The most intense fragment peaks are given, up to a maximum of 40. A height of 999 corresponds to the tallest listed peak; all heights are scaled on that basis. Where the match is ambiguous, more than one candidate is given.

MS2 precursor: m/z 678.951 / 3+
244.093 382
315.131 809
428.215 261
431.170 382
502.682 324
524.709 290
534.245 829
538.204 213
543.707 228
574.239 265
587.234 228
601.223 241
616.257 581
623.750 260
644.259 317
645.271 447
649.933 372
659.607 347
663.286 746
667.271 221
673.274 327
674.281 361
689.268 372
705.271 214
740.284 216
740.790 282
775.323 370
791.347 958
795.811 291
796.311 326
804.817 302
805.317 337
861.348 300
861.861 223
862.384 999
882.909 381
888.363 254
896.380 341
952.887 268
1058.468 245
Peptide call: NEAIQAAHDAVAQEGQC[Propionamide]R and an iron(III) ion in place of three protons (+52.911 Da), position not fixed by the fragments
Est. probability: 40%
Observed mass: 2033.831 Da
Fragment ions: 862.384: y7, 791.347: y6, 534.245: y4, 315.131: b3, 663.286: y5, 244.093: b2, 896.380: y16^2, 673.274: p-NH3^3, 740.790: y13^2+i, 574.239: y15^3, 428.215: b4, 587.234: b11^2, 740.284: y13^2

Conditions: Sample: Homo sapiens. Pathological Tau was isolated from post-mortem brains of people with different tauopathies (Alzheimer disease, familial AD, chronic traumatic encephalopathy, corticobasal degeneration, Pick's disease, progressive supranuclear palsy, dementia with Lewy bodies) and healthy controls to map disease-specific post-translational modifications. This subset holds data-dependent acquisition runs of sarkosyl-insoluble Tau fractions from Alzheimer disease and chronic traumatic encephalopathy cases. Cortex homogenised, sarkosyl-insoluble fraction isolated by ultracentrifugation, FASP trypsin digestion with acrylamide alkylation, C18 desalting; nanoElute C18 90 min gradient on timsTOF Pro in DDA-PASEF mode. The digestion used trypsin. Analysis was carried out on timsTOF Pro.